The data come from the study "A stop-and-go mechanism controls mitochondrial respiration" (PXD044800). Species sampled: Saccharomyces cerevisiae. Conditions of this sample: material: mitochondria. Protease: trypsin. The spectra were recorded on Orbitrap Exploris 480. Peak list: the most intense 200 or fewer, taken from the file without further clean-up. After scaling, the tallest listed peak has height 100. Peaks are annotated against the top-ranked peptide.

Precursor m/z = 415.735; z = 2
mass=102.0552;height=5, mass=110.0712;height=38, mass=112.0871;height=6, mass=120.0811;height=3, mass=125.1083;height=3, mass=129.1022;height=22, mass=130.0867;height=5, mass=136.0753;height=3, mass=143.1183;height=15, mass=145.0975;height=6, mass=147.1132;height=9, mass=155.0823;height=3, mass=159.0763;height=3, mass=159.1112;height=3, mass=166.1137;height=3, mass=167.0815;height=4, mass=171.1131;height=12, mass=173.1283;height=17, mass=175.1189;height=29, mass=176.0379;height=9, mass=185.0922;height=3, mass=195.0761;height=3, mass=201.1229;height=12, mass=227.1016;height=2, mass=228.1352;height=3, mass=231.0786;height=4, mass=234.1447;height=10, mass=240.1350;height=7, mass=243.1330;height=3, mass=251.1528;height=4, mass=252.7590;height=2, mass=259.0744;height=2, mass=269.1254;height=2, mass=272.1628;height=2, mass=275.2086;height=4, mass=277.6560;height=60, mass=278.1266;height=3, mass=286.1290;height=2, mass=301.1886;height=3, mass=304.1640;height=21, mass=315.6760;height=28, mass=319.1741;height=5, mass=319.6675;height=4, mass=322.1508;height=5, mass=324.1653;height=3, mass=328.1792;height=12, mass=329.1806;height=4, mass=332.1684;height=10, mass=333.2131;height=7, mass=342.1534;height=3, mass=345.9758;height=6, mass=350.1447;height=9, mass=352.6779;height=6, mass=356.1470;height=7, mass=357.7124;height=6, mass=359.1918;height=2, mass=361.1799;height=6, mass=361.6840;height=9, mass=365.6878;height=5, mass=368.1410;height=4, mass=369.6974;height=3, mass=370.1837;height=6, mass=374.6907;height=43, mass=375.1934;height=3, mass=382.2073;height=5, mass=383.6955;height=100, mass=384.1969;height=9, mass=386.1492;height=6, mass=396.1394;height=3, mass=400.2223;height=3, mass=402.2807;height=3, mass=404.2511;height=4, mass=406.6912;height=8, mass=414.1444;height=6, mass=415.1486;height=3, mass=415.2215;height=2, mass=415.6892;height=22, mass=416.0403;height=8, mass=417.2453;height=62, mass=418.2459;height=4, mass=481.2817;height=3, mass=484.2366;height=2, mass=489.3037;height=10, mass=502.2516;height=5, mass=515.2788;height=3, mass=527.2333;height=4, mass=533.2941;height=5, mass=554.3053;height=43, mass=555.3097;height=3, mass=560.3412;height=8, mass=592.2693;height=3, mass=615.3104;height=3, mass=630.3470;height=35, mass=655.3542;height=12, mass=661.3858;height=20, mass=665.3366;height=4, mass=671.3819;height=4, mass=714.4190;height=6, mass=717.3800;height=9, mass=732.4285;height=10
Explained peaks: y1 +K = 147.11, y2 +K = 275.21, y3 +E = 404.25, y4 +E = 533.29, y5 +P = 630.35, y5++ = 315.68, y6 +S = 717.38, y6++ = 359.19, b2 +LS = 201.12, y1-H2O = 129.10, y1-NH3 = 130.09, y4-H2O = 515.28, a2 = 173.13, E immonium = 102.06
Matches: {"LSPEEKK": 0.99}
Elemental formula: C36H63N9O13 | Intensity explained: 16% | Bonds covered: 6 of 6 | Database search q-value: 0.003 | Order not shown by the fragments: none